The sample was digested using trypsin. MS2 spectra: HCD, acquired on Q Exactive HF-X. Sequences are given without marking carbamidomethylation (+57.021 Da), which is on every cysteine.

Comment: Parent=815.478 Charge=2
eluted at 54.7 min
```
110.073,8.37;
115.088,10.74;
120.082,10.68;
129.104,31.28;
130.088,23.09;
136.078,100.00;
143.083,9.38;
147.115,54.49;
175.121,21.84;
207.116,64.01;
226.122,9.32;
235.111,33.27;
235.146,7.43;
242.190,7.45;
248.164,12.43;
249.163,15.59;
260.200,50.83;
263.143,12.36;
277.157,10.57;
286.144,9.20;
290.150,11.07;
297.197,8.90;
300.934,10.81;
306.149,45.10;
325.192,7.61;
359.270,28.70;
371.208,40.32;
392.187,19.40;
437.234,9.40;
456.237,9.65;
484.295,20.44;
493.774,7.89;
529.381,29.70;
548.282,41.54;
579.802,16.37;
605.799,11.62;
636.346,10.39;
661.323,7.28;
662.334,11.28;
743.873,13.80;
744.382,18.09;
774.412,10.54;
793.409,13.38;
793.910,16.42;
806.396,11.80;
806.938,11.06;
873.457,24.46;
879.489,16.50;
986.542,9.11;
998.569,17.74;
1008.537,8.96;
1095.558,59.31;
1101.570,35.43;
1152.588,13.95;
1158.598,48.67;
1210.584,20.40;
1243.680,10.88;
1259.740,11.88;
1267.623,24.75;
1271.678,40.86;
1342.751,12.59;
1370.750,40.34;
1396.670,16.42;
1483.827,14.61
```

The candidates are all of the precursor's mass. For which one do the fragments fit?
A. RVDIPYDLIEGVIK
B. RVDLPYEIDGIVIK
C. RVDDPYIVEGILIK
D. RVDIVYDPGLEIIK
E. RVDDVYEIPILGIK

B, that is, RVDLPYEIDGIVIK.

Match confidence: almost certain
Interpreted peaks: y1-H2O+ = 129.104, y1-NH3+ = 130.088, imm(Y) = 136.078, y1+ = 147.115, y2-H2O+ = 242.190, y2+ = 260.200, internal IDG = 286.144, y3+ = 359.270, b3+ = 371.208, b7++ = 437.234, b4+ = 484.295, b8++ = 493.774, y5+ = 529.381, b10++ = 579.802, b11++ = 636.346, b7+ = 873.457, b8+ = 986.542, b9+ = 1101.570, b10+ = 1158.598, a11+ = 1243.680, y11+ = 1259.740, b11+ = 1271.678, a12+ = 1342.751, b12+ = 1370.750, b13+ = 1483.827